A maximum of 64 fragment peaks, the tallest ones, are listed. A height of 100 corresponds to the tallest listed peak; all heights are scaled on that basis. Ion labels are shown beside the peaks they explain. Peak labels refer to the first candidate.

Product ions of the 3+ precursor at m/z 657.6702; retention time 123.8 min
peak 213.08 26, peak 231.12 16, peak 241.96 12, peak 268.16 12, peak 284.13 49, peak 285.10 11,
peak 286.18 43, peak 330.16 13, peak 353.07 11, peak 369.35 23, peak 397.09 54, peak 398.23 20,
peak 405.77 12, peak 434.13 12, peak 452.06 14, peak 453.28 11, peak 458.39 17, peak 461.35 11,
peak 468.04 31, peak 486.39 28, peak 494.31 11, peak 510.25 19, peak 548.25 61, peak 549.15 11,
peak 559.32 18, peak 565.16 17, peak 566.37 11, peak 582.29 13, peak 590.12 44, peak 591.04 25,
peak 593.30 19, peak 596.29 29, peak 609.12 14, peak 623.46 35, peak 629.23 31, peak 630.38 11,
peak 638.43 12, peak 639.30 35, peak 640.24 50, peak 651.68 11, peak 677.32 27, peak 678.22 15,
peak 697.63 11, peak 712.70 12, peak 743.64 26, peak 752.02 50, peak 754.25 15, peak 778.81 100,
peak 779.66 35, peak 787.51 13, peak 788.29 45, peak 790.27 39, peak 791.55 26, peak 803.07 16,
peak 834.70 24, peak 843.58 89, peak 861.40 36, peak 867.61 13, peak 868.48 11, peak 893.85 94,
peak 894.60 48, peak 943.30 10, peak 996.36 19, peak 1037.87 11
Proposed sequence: no confident match
Precursor neutral mass: 1969.989 Da

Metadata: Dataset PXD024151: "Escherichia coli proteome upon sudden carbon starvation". The sample was obtained from Escherichia coli. Conditions of this sample: material: cells. Protease: trypsin. Spectra were recorded on LTQ Orbitrap Elite using CID fragmentation. Fragment m/z values are accurate only to about 0.5.